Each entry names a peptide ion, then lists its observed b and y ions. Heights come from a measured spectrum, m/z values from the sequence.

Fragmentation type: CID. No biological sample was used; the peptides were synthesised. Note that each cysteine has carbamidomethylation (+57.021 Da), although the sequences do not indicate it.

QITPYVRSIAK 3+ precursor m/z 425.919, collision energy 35
ion 147.113: 0.023 y1+, ion 166.121: 0.001 y3++, ion 218.150: 0.023 y2+, ion 242.150: 0.021 b2+, ion 287.687: 0.022 y5++, ion 331.234: 0.006 y3+
ion 337.221: 0.014 y6++, ion 343.198: 0.008 b3+, ion 440.250: 0.001 b4+, ion 467.279: 1.000 y8++, ion 473.261: 0.002 b8++, ion 517.803: 0.369 y9++
ion 529.803: 0.004 b9++, ion 565.322: 0.032 b10++, ion 574.345: 0.018 y10++, ion 574.367: 0.018 y5+, ion 603.314: 0.017 b5+, ion 673.436: 0.001 y6+
ion 702.382: 0.001 b6+, ion 933.552: 0.001 y8+

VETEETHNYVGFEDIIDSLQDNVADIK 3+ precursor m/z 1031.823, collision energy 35
ion 375.224: 0.134 y3+, ion 413.682: 0.005 b7++, ion 446.261: 0.155 y4+, ion 459.209: 0.026 b4+, ion 545.329: 0.038 y5+, ion 551.791: 0.004 y10++
ion 552.236: 0.004 b9++, ion 588.251: 0.020 b5+, ion 601.770: 0.008 b10++, ion 609.304: 0.017 y11++, ion 630.281: 0.021 b11++, ion 659.372: 0.135 y6+
ion 689.299: 0.026 b6+, ion 722.388: 0.021 y13++, ion 768.336: 0.087 b13++, ion 774.399: 0.512 y7+, ion 825.850: 0.381 b14++, ion 844.423: 0.050 y15++
ion 882.392: 0.437 b15++, ion 902.458: 0.713 y8+, ion 917.957: 0.125 y16++, ion 938.934: 0.359 b16++, ion 940.401: 0.089 b8+, ion 946.468: 0.129 y17++
ion 996.002: 0.038 y18++, ion 996.447: 0.494 b17++, ion 1015.542: 0.224 y9+, ion 1077.534: 0.023 y19++, ion 1096.505: 0.273 b19++, ion 1102.574: 0.312 y10+
ion 1103.464: 0.186 b9+, ion 1134.555: 0.027 y20++, ion 1160.534: 0.485 b20++, ion 1202.532: 0.314 b10+, ion 1217.601: 0.715 y11+, ion 1253.608: 0.076 y22++
ion 1259.554: 0.081 b11+, ion 1275.069: 0.104 b22++, ion 1324.604: 0.715 b23++, ion 1330.685: 0.332 y12+, ion 1360.122: 0.678 b24++, ion 1406.622: 0.095 b12+
ion 1417.636: 0.459 b25++, ion 1433.175: 0.021 y25++, ion 1443.769: 0.013 y13+, ion 1474.178: 1.000 b26++, ion 1497.696: 0.004 y26++, ion 1535.665: 0.068 b13+
ion 1650.692: 0.052 b14+, ion 1687.839: 0.012 y15+, ion 1763.776: 0.084 b15+, ion 1834.907: 0.004 y16+, ion 1876.860: 0.038 b16+, ion 1891.928: 0.004 y17+
ion 1991.887: 0.024 b17+

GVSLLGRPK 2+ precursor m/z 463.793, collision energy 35
ion 147.113: 0.006 y1+, ion 157.097: 0.062 b2+, ion 229.148: 0.001 y4++, ion 244.129: 0.222 b3+, ion 244.166: 0.222 y2+, ion 285.690: 0.027 y5++
ion 342.214: 0.091 b7++, ion 342.232: 0.091 y6++, ion 357.213: 0.098 b4+, ion 385.748: 0.715 y7++, ion 390.740: 0.009 b8++, ion 400.267: 0.047 y3+
ion 435.282: 0.051 y8++, ion 457.288: 1.000 y4+, ion 470.297: 0.027 b5+, ion 527.319: 0.014 b6+, ion 570.372: 0.676 y5+, ion 683.420: 0.346 b7+
ion 683.456: 0.346 y6+, ion 770.488: 0.305 y7+, ion 780.473: 0.003 b8+

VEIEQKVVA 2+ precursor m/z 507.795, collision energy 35
ion 189.123: 0.126 y2+, ion 229.118: 0.134 b2+, ion 288.192: 0.005 y3+, ion 337.198: 0.001 y6++, ion 342.202: 0.042 b3+, ion 364.203: 0.017 b6++
ion 393.740: 0.063 y7++, ion 413.737: 0.500 b7++, ion 416.287: 0.023 y4+, ion 458.261: 0.006 y8++, ion 463.271: 1.000 b8++, ion 471.245: 0.041 b4+
ion 544.345: 0.043 y5+, ion 599.304: 0.066 b5+, ion 673.388: 0.078 y6+, ion 727.398: 0.064 b6+, ion 786.472: 0.239 y7+, ion 826.467: 0.573 b7+
ion 915.515: 0.006 y8+, ion 925.535: 0.043 b8+